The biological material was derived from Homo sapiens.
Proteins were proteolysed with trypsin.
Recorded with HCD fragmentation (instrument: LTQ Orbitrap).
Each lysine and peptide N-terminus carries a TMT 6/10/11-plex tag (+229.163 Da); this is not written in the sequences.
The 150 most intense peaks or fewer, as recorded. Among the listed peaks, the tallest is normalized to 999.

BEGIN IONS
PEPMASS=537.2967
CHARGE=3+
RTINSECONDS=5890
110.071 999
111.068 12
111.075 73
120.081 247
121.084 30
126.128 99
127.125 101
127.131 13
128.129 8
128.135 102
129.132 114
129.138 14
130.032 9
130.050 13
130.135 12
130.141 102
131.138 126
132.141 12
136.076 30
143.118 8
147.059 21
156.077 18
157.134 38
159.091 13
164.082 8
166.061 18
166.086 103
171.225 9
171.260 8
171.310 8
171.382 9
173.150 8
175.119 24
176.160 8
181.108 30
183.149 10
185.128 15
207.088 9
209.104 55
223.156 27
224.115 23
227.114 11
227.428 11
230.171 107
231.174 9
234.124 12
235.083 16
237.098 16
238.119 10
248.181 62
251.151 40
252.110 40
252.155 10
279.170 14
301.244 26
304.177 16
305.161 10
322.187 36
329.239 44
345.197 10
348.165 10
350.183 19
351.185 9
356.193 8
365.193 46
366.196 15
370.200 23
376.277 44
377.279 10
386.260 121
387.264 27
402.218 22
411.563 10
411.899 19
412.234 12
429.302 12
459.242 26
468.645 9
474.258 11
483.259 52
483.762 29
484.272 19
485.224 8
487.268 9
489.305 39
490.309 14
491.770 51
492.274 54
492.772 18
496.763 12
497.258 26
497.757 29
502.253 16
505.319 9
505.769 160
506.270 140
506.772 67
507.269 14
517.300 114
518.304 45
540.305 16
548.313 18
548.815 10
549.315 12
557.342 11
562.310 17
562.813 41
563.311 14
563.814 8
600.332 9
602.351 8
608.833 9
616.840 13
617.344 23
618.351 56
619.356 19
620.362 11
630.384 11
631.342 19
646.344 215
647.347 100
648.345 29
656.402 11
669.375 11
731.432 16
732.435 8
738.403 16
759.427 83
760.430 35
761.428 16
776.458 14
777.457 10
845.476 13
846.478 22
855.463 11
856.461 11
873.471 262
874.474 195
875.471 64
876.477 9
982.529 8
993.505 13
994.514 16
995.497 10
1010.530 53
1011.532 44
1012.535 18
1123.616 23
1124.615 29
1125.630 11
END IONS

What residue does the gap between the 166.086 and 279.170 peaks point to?
A gap of 113.084 fits leucine or isoleucine (L/I), residue mass 113.084.

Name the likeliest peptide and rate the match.
VGMEINHLHALF
Chance of being right: 99%
Next best: none close

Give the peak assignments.
110.071 is H immonium, 111.075 is H immonium 13C, 120.081 is F immonium, 121.084 is F immonium 13C, 126.128 is tag reporter, 127.125 is tag reporter, 127.131 is tag reporter, 128.129 is tag reporter, 128.135 is tag reporter, 129.132 is tag reporter, 129.138 is tag reporter, 130.135 is tag reporter, 130.141 is tag reporter, 131.138 is tag reporter, 132.141 is tag reporter 13C, 157.134 is internal-AL-CO, 166.086 is y_1, 181.108 is internal-HA-CO, 185.128 is internal-AL, 209.104 is internal-HA, 223.156 is internal-HL-CO, 224.115 is internal-NH-CO, 230.171 is whole tag, 231.174 is whole tag 13C, 251.151 is internal-HL, 252.110 is internal-NH, 252.155 is internal-HL 13C, 279.170 is y_2, 301.244 is a_1, 322.187 is internal-LHA, 329.239 is b_1, 365.193 is internal-INH, 366.196 is internal-INH 13C, 386.260 is b_2, 387.264 is b_2 13C, 474.258 is y_8-NH3^2, 487.268 is y_4, 489.305 is a_3, 490.309 is a_3 13C, 496.763 is b_7-H2O^2, 497.258 is b_7-NH3^2, 497.757 is b_7-NH3^2 13C, 502.253 is internal-NHLH, 505.769 is b_7^2, 506.270 is b_7^2 13C, 506.772 is b_7^2 13C2, 507.269 is b_7^2 13C3, 517.300 is b_3, 518.304 is b_3 13C, 562.310 is b_8^2, 618.351 is a_4, 619.356 is a_4 13C, 620.362 is a_4 13C2, 646.344 is b_4, 647.347 is b_4 13C, 648.345 is b_4 13C2, 731.432 is a_5, 732.435 is a_5 13C, 759.427 is b_5, 760.430 is b_5 13C, 761.428 is b_5 13C2, 845.476 is a_6, 855.463 is b_6-H2O, 856.461 is b_6-H2O 13C, 873.471 is b_6, 874.474 is b_6 13C, 875.471 is b_6 13C2, 876.477 is b_6 13C3, 982.529 is a_7, 993.505 is b_7-NH3, 994.514 is b_7-NH3 13C, 1010.530 is b_7, 1011.532 is b_7 13C, 1012.535 is b_7 13C2, 1123.616 is b_8, 1124.615 is b_8 13C

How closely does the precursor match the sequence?
From the calculated m/z, 537.2956, an error of +2.1 ppm follows.